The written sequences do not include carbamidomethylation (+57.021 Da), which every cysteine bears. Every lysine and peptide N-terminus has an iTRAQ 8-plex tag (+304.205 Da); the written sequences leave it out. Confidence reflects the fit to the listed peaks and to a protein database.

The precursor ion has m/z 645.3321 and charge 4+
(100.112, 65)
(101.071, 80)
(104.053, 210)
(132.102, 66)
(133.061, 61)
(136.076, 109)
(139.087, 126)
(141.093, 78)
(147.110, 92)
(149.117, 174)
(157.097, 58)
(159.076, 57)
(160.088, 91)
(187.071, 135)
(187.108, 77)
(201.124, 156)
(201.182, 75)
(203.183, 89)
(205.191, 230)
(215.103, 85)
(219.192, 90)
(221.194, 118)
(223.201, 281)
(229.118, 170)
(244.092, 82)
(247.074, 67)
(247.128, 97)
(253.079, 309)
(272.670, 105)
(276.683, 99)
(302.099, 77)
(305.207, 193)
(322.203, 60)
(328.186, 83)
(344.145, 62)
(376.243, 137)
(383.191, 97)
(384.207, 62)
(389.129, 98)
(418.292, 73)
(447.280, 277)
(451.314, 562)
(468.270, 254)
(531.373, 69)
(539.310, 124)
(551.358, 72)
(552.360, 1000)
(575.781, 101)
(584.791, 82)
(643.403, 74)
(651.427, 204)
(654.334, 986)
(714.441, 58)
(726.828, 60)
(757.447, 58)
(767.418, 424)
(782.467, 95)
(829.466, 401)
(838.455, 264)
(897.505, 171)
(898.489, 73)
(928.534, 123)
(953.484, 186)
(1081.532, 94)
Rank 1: YADIADQSADDLVDMVTK, probability 0.99
Calculated mass: 2577.3094 Da
Precursor mass error: -3.9 ppm
Explained intensity: 58%
Backbone bonds with an ion: 12 of 17
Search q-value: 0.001
From protein: Spz1 (G5CJW3)
Protein's organism: Penaeus vannamei
Measured neutral mass: 2577.299 Da
Labelled peaks: 101.07 is immonium Q; 104.05 is immonium M; 136.08 is immonium Y; 159.08 is int. SA; 187.07 is int. AD; 187.11 is int. VD-CO; 215.10 is int. VD; 229.12 is int. DI; 244.09 is int. DQ; 247.07 is int. DM; 276.68 is y2(2+); 305.21 is intact tag; 328.19 is int. DLV; 344.15 is int. DDL; 389.13 is int. SADD; 451.31 is y1; 468.27 is b1; 539.31 is b2; 552.36 is y2; 651.43 is y3; 654.33 is b3; 767.42 is b4; 782.47 is y4; 838.46 is b5; 897.51 is y5; 953.48 is b6; 1081.53 is b7

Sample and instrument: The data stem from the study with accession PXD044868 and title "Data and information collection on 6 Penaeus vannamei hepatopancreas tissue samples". The biological source of the sample is Penaeus vannamei. Experimental condition: material: hepatopancreas; treatment: white spot syndrome virus infection; time: 12 h post infection. The sample was digested using trypsin. The instrument was Q Exactive HF.